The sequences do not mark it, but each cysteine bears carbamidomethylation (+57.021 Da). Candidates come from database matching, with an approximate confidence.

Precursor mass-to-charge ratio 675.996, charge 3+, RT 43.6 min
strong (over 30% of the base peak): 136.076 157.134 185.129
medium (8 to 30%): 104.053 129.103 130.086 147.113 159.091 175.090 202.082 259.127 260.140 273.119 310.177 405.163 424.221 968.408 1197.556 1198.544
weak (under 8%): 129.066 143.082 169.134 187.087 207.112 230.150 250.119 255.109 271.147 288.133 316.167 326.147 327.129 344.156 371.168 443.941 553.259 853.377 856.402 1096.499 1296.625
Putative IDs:
  AIMAANSAVTKDNWENYK - very strong, 99%
Mods: none
Elemental formula: C88H136N24O29S
Calculated monoisotopic mass: 2024.9626 Da
Intensity explained: 74%
Bonds covered: 11 of 17
Peak annotations:
147.113	y(1)
310.177	y(2)
424.221	y(3)
553.259	y(4)
853.377	y(6)
968.408	y(7)
1096.499	y(8)
1197.556	y(9)
1296.625	y(10)
185.129	b(2)
316.167	b(3)
129.103	y(1)-H2O
130.086	y(1)-NH3
157.134	a(2)
143.082	int. AA
202.082	int. NS
230.150	int. TK
255.109	int. ANS-H2O
273.119	int. ANS
344.156	int. AANS
104.053	immonium M
136.076	immonium Y
159.091	immonium W

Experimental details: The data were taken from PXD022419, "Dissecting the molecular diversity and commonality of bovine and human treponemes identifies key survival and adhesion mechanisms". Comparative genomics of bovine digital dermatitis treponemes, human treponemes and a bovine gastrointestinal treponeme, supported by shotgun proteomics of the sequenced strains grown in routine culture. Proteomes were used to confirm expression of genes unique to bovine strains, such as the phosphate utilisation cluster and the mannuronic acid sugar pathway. Conditions of this sample: material: cell pellet. Protease used: trypsin. The spectra were recorded on Q Exactive.